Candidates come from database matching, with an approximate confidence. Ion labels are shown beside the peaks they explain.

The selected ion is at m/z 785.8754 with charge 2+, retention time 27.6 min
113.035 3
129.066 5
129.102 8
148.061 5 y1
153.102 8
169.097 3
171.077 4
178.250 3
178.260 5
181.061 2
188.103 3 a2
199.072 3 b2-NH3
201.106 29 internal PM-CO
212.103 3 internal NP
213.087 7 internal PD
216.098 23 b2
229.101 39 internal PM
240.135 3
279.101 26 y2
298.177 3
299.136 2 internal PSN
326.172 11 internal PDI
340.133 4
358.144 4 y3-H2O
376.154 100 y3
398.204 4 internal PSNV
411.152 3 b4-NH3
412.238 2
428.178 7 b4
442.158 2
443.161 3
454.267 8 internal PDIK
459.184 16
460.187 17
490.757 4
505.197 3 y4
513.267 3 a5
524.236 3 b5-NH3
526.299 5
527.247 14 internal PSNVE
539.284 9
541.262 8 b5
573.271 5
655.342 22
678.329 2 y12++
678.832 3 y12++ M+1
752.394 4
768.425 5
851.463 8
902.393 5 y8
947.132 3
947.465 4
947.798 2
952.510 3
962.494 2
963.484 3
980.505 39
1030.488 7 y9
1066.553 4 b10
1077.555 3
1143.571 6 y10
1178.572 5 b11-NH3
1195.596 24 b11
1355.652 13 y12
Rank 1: TNPDIKPSNVEPME
Estimated confidence: very high
PTMs: none
Precursor error: +1.1 ppm
Backbone bonds with an ion: 8 of 13
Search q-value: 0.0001
From protein: Guanine nucleotide-binding protein-like 3 (GNL3, Q9BVP2)
Position in protein: 94-107
Measured neutral mass: 1569.736 Da

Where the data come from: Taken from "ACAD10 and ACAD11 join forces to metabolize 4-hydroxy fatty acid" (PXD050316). Taxon: Homo sapiens. Conditions of this sample: material: cell lysate affinity pull-down; extract: anti-HA pull-down. Digestion protease: Glu-C. Instrument: Orbitrap Fusion Lumos; fragmentation: HCD.